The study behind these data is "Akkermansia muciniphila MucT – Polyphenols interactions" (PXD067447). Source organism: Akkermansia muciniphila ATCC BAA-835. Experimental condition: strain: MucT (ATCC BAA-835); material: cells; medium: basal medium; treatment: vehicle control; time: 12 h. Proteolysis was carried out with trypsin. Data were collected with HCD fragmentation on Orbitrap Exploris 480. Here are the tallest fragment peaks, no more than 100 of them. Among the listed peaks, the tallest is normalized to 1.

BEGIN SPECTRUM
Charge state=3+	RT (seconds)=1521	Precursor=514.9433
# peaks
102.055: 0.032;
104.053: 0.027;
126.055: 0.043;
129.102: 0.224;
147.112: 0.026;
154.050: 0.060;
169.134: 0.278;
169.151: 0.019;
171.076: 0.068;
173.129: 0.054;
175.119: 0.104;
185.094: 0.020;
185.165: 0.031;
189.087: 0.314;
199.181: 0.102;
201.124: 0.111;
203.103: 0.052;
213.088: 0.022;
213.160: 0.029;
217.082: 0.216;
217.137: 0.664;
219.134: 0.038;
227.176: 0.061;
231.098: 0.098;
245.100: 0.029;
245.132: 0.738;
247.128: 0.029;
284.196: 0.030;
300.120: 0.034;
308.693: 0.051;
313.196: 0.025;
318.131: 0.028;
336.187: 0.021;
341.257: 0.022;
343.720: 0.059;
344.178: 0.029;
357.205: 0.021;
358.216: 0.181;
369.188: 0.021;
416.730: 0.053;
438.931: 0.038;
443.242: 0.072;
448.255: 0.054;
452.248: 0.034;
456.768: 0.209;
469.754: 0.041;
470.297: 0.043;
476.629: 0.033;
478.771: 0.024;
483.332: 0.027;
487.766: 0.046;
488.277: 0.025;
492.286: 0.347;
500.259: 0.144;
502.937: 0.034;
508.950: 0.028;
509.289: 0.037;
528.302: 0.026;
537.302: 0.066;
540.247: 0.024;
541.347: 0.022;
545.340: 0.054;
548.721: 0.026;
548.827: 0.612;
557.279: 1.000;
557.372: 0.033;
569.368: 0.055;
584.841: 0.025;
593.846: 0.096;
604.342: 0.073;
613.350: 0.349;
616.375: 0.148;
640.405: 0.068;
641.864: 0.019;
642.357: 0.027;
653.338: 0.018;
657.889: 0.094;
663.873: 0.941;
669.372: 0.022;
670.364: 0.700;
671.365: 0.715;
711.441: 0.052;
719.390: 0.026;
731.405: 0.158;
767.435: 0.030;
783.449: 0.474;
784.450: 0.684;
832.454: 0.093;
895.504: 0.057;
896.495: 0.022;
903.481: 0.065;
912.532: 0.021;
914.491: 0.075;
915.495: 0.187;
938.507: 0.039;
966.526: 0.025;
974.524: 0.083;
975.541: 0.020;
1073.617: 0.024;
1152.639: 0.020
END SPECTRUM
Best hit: SETELAPEERLLR, 0.99
Modified residues: none
Mass error: +2.0 ppm
Matched intensity: 27%
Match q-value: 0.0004
Protein match: DNA-directed RNA polymerase subunit beta (rpoB, B2UQY2)
Residues: 839-851
Species: Akkermansia muciniphila
Observed mass: 1541.808 Da
Order taken from the database: S1-E2, P7-E8, E9-L12
Peak annotations: E immonium 102.06, y1 175.12, a2 189.09, b2 217.08, b3-H2O 300.12, b3 318.13, y5^2 343.72, y7-NH3^2 448.26, y7^2 456.77, y8^2 492.29, y9^2 548.83, y10-H2O^2 604.34, y10^2 613.35, y11^2 663.87, y12-H2O^2 719.39, y7-NH3 895.50, y7 912.53
Likely co-fragmented peptide: DLKLVAATDAERLK (3+), giving y1 147.11, b4 470.30, y4 545.34, b5 569.37, y5 616.38, b6 640.41, b7 711.44, y6 731.41, y7 832.45, y9 974.52